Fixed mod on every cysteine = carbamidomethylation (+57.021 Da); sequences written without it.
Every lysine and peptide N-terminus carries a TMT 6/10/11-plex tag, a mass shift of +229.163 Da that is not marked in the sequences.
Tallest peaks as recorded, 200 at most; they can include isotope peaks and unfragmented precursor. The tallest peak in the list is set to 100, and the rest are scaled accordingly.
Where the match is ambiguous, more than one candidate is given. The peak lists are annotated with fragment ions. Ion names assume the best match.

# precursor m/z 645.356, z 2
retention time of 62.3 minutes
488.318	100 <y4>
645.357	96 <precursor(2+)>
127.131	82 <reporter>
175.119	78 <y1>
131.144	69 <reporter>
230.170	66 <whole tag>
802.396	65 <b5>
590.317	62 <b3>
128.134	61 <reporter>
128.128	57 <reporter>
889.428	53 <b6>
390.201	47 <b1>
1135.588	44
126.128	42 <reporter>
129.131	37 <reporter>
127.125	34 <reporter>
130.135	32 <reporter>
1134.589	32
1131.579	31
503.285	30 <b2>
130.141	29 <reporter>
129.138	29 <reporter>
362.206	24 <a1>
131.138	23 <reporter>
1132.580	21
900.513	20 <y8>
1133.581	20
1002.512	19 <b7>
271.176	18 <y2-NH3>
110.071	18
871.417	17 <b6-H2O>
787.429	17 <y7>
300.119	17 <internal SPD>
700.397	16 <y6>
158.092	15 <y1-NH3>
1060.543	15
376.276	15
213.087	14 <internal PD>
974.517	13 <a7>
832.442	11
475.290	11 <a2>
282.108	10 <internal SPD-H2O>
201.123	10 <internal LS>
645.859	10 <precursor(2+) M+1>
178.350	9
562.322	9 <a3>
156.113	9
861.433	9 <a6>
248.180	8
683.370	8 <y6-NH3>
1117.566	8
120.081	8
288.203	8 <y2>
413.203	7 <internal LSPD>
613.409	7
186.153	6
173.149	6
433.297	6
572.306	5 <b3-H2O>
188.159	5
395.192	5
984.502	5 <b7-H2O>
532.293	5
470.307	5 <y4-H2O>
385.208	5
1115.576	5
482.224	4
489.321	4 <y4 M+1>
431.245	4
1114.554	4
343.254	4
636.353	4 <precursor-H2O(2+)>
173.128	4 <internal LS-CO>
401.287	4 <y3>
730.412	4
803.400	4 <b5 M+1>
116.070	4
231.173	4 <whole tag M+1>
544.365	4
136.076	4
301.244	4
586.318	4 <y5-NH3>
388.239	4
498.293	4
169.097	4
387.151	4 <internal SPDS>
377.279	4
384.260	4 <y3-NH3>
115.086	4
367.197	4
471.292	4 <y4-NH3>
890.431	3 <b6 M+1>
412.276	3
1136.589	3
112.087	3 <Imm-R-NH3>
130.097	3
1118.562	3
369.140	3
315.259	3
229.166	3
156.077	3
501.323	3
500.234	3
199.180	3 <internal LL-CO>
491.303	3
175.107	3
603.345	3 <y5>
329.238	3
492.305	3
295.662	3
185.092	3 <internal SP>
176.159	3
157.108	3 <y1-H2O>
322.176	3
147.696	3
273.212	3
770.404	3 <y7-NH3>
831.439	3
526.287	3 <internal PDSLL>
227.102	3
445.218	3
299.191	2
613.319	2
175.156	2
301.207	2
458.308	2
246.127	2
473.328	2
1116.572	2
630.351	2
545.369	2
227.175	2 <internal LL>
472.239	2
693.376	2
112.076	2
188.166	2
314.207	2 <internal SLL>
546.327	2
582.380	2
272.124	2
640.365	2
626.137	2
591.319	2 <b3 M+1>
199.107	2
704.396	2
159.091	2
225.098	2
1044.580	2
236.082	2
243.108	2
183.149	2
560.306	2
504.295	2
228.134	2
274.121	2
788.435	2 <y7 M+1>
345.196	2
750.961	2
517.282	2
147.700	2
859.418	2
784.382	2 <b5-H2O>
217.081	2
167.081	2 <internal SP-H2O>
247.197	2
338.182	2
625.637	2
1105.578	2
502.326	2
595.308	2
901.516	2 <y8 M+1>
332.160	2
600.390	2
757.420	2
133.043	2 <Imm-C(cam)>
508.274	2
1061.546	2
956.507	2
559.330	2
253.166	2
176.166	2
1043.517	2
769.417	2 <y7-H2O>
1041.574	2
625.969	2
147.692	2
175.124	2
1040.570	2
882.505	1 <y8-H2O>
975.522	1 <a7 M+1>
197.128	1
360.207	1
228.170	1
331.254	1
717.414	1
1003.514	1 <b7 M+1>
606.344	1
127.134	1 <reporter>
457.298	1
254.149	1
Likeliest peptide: CLSPDSLLR, confident, 99%
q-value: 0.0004; Protein: F-box/LRR-repeat protein 18 (FBXL18, Q96ME1); Location: 356-364; Neutral mass: 1288.697 Da; Stretches of unproven order: none

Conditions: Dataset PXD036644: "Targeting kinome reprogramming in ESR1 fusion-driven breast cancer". Species listed for the study: Homo sapiens and Mus musculus. The proteins underwent trypsin digestion. Instrument and fragmentation method: LTQ Orbitrap, HCD.